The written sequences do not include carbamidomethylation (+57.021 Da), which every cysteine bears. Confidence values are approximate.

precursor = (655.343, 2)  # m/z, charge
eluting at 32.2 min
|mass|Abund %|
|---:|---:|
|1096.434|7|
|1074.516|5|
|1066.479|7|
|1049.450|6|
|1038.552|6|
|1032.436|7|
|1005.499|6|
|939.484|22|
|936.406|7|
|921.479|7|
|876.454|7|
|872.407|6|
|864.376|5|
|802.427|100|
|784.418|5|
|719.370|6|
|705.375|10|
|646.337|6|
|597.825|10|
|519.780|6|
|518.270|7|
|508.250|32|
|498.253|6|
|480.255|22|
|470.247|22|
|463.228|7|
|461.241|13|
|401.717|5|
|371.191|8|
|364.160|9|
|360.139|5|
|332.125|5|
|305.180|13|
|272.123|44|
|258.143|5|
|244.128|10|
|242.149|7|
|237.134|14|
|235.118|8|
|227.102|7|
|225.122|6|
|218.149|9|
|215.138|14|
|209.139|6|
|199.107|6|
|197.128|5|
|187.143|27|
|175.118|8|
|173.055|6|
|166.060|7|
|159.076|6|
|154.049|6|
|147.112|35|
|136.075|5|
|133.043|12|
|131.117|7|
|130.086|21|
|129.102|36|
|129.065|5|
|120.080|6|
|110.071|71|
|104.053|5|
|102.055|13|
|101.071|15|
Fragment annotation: Imm-E (102.06), Imm-H (110.07), y1-H2O (129.10), y1-NH3 (130.09), y1 (147.11), internal SA (159.08), b2 (173.06), internal VH-CO (209.14), y2 (218.15), internal HP (235.12), internal VH (237.13), a3 (244.13), b3 (272.12), y3 (305.18), b4 (371.19), y8++ (401.72), y9-H2O++ (461.24), y9++ (470.25), a5 (480.26), internal PSLAE (498.25), b5 (508.25), y10++ (519.78), y12++ (597.83), precursor-H2O++ (646.34), y7 (705.38), y8-H2O (784.42), y8 (802.43), b9 (876.45), y9-H2O (921.48), y9 (939.48), b10 (1005.50), y10 (1038.55), b11-H2O (1074.52)
Candidate peptides:
- DGVVHPSLAESAK: 99%
Modifications: none | Elemental formula: C56H92N16O20 | Calculated mass: 1308.6674 Da | Matched intensity: 71% | Cleavages seen: 10 of 12 | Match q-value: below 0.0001 | Protein match: Complex I assembly factor ACAD9, mitochondrial (ACAD9, A0A671WD65) | Location: 497-509 | Protein's organism: Sparus aurata | Measured neutral mass: 1308.671 Da

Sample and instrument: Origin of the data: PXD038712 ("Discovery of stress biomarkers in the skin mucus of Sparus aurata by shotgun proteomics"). Organism(s): Sparus aurata. Experimental condition: material: skin mucus; treatment: hypoxia. The digesting enzyme was trypsin. The instrument used was Q Exactive.